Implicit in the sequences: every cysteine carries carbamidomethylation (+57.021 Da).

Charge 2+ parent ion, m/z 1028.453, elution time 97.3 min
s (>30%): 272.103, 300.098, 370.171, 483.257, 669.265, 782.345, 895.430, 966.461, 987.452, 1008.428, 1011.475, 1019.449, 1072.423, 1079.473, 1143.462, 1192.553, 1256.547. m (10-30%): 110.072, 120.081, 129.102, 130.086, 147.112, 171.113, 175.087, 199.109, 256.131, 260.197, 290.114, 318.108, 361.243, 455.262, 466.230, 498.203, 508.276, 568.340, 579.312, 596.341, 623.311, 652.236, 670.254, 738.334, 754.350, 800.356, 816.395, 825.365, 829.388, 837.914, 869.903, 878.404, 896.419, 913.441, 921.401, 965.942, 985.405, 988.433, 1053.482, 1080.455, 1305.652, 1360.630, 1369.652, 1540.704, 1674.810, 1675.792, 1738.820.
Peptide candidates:
#1 W(+15.99)DPTGNLLASCSDDM(+15.99)TLK (0.75)
Neutral mass: 2054.891 Da
Ions assigned: {"y1-H2O": 129.102, "y1-NH3": 130.086, "y1": 147.112, "int. PT-CO": 171.113, "a1": 175.087, "int. PT": 199.109, "int. PTG": 256.131, "y2": 260.197, "a2": 290.114, "b2-H2O": 300.098, "b2": 318.108, "y3": 361.243, "int. PTGN": 370.171, "int. PTGNL": 483.257, "b4-H2O": 498.203, "y4": 508.276, "int. PTGNLL": 596.341, "y5": 623.311, "b6-H2O": 669.265, "b6-NH3": 670.254, "y6": 738.334, "b7-H2O": 782.345, "b7": 800.356, "y7": 825.365, "y16²⁺": 869.903, "b8-H2O": 895.430, "b8-NH3": 896.419, "b8": 913.441, "y8-CH4SO": 921.401, "b9-H2O": 966.461, "y8": 985.405, "y9-CH4SO": 1008.428, "parent-H2O²⁺": 1019.449, "b10-H2O": 1053.482, "y9": 1072.423, "y10-CH4SO": 1079.473, "y10": 1143.462, "y11-CH4SO": 1192.553, "y11": 1256.547, "y12": 1369.652, "y14": 1540.704, "y16-CH4SO": 1674.810, "y16": 1738.820}

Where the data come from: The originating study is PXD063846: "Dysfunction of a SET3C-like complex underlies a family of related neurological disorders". The sample originates from Mus musculus. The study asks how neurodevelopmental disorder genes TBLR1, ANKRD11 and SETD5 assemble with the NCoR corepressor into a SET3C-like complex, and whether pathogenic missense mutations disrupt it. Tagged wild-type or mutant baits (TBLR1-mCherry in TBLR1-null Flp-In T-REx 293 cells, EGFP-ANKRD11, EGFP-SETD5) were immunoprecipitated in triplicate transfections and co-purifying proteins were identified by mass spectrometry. Conditions of this sample: strain: Flp-In T-REx 293; material: cells; genotype: TBLR1 knockout; treatment: bait: wild-type TBLR1-mCherry. Proteins were proteolysed with trypsin. Fragmentation type: HCD.